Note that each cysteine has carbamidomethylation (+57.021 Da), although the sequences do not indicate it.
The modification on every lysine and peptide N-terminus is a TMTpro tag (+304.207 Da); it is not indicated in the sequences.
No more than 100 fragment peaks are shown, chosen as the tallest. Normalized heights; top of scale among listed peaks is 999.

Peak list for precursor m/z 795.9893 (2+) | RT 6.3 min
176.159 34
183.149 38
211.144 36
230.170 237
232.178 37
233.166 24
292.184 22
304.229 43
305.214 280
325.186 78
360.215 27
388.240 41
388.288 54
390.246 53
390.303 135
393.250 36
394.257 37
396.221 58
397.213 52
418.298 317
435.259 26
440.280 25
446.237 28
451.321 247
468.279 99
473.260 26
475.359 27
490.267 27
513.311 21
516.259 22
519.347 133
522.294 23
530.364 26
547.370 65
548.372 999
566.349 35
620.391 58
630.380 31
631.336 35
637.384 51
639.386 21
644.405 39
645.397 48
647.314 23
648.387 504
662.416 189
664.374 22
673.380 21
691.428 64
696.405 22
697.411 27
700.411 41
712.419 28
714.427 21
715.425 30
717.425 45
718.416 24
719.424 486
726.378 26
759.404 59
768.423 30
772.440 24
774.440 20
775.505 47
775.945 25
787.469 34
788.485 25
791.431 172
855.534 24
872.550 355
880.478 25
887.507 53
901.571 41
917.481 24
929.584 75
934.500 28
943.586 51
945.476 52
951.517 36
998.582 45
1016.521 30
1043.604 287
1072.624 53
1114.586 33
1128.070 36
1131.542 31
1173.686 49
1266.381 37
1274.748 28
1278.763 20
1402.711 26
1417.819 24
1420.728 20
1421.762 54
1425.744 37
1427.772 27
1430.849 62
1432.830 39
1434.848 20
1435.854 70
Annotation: 451.321 is y1 +K, 548.372 is y2 +P, 662.416 is y3 +N, 775.505 is y4 +L, 872.550 is y5 +P, 943.586 is y6 +A, 1072.624 is y7 +E, 1173.686 is y8 +T, 418.298 is b1 +L, 519.347 is b2 +T, 648.387 is b3 +E, 719.424 is b4 +A, 1043.604 is b7 +PLN, 530.364 is y2-H2O, 644.405 is y3-H2O, 645.397 is y3-NH3, 855.534 is y5-NH3, 630.380 is b3-H2O, 390.303 is a1, 620.391 is a3, 691.428 is a4, 787.469 is p-NH3^2, 183.149 is int(PL-CO), 211.144 is int(PL), 325.186 is int(PLN), 396.221 is int(APLN), 305.214 is whole tag
Match: LTEAPLNPK
Confidence: 99%
Modified residues: only the fixed ones; Elemental formula: C60[13C]14H125N13[15N]4O20; Matched intensity: 62%; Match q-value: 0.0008; Observed mass: 1589.964 Da; Specificity: one end was not made by the enzyme; Order not fixed by the main ion series: none

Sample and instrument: Organism: Homo sapiens. Conditions of this sample: run type: fraction series; material: spinal cord tissue; extract: high-pH reversed-phase peptide fraction; fraction: 05. The protease here was trypsin. Fragment spectra were generated by HCD and measured on Orbitrap Astral.